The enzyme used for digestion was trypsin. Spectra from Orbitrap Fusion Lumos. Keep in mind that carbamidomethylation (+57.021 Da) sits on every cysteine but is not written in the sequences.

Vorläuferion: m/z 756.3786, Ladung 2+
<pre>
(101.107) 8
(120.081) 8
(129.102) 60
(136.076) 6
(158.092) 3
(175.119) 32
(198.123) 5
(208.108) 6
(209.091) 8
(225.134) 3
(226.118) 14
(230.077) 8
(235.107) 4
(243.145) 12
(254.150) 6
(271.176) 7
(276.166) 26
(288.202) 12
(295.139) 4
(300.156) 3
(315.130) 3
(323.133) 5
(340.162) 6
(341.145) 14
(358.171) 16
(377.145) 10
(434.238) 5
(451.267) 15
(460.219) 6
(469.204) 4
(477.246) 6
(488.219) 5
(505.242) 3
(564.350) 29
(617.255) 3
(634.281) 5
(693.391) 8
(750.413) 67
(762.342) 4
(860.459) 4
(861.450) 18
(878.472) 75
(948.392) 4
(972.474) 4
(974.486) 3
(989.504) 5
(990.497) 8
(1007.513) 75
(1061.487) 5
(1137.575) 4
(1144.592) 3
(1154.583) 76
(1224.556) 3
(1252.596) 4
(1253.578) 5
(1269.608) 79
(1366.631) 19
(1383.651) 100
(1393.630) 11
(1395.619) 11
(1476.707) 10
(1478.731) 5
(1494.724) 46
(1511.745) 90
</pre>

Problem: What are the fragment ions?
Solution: 175.119 [y(1)], 288.202 [y(2)], 451.267 [y(3)], 564.350 [y(4)], 693.391 [y(5)], 750.413 [y(6)], 878.472 [y(7)], 1007.513 [y(8)], 1154.583 [y(9)], 1269.608 [y(10)], 1383.651 [y(11)], 243.145 [b(2)], 358.171 [b(3)], 505.242 [b(4)], 634.281 [b(5)], 762.342 [b(6)], 1061.487 [b(9)], 1224.556 [b(10)], 158.092 [y(1)-NH3], 271.176 [y(2)-NH3], 434.238 [y(3)-NH3], 860.459 [y(7)-H2O], 861.450 [y(7)-NH3], 989.504 [y(8)-H2O], 1366.631 [y(11)-NH3], 225.134 [b(2)-H2O], 226.118 [b(2)-NH3], 340.162 [b(3)-H2O], 341.145 [b(3)-NH3], 617.255 [b(5)-NH3], 101.107 [a(1)], 477.246 [a(4)], 1511.745 [prec], 230.077 [internal-ND], 300.156 [internal-GEL], 315.130 [internal-EQG], 377.145 [internal-NDF], 120.081 [Imm-F], 136.076 [Imm-Y]

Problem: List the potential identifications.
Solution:
- KNDFEQGELYLR (confident)

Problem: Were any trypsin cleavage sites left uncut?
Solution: Number missed: 1, directly after K1.